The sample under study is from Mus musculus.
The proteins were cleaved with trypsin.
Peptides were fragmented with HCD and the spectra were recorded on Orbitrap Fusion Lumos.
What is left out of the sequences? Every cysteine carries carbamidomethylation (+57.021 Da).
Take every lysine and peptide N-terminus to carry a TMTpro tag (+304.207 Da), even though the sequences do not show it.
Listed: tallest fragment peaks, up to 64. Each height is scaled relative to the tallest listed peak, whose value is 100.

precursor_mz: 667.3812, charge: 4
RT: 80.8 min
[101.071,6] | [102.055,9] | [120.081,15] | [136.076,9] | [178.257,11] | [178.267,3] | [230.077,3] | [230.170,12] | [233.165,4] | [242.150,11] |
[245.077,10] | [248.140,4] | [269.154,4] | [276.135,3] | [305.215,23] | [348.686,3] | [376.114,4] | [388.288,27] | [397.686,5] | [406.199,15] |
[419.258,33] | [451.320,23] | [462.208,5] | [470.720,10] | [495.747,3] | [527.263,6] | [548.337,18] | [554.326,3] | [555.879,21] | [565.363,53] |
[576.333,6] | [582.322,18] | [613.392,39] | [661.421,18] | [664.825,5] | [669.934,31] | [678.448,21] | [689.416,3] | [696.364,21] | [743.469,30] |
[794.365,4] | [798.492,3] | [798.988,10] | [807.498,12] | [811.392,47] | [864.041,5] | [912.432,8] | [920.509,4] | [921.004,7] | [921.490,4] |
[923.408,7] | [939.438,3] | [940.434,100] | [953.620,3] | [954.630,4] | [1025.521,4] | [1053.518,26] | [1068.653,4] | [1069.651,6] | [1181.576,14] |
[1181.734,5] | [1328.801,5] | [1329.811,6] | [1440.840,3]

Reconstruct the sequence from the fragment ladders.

Precursor m/z 667.3812 at 4+ works out to 2665.496 Da neutral mass.

Beginning at water plus a proton (19.018), read the y ions from the C-terminus:
y1 451.320: +432.302 = K(+304.21)
y2 565.363: +114.043 = N
y3 678.448: +113.085 = L/I
Remainder from the last y ion to MH+: 1988.05 = an open gap

Take a proton (1.007) as the start and read the b series from the N-terminus:
b1 419.258: +418.251 = N with the terminal +304.21
b2 582.322: +163.064 = Y
b3 696.364: +114.042 = N
b4 811.392: +115.028 = D
b5 940.434: +129.042 = E
b6 1053.518: +113.084 = L/I
b7 1181.576: +128.058 = Q

The complement of y 678.448 lies 807.49 from b 1181.576: an open gap

These steps get as far as NYNDELQ<807.49>LNK, leaving the gaps open. L stands for leucine or isoleucine, which have the same mass.

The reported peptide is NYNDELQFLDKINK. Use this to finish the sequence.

- FLDK(tmtpro): calculated 807.482, observed 807.49
Total: 2665.490 Da calculated, 2665.496 Da from the precursor.

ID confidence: 0.99
Peak annotations: imm Q (101.07), imm E (102.06), imm F (120.08), imm Y (136.08), int(ND) (230.08), int(LQ) (242.15), int(DE) (245.08), int(QF-CO) (248.14), int(QF) (276.14), tag ion (305.22), b1 (419.26), y1 (451.32), y2-NH3 (548.34), a2 (554.33), y4++ (555.88), y2 (565.36), b2 (582.32), y5++ (613.39), y3-NH3 (661.42), y6++ (669.93), y3 (678.45), b3 (696.36), y7++ (743.47), b4-NH3 (794.37), y8-H2O++ (798.49), y8-NH3++ (798.99), y8++ (807.50), b4 (811.39), y9++ (864.04), b5-NH3 (923.41), b5 (940.43), a6 (1025.52), b6 (1053.52), b7 (1181.58)